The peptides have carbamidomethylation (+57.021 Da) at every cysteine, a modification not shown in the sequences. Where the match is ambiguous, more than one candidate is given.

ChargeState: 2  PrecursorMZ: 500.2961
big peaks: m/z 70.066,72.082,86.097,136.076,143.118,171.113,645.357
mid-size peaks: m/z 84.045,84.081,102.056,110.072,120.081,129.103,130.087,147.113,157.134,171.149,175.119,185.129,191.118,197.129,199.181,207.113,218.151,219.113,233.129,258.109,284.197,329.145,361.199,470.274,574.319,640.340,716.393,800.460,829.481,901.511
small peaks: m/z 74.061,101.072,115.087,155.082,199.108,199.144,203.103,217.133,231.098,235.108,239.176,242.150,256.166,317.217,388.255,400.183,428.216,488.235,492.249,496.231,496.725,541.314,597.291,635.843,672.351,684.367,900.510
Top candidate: VALAAGEAVAK
Confidence: 0.99
PTMs: none; Formula: C44H78N12O14; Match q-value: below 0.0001; Precursor neutral mass: 998.578 Da; Order not fixed by the main ion series: G6-E7
Ions assigned:
86.097,L/I immonium
72.082,V immonium
171.113,b2
143.118,a2
645.357,y7
716.393,y8
157.134,AL-CO internal
147.113,y1
129.103,y1-H2O
84.081,K-NH3 immonium
185.129,AL internal
829.481,y9
574.319,y6
130.087,y1-NH3
284.197,b3
102.056,E immonium
329.145,AAGE internal
84.045,E-H2O immonium
258.109,AGE internal
218.151,y2
388.255,y4
317.217,y3
900.510,y10
256.166,ALA internal
242.150,AVA internal

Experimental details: Proteolysis: trypsin. The peptide ions were fragmented by HCD.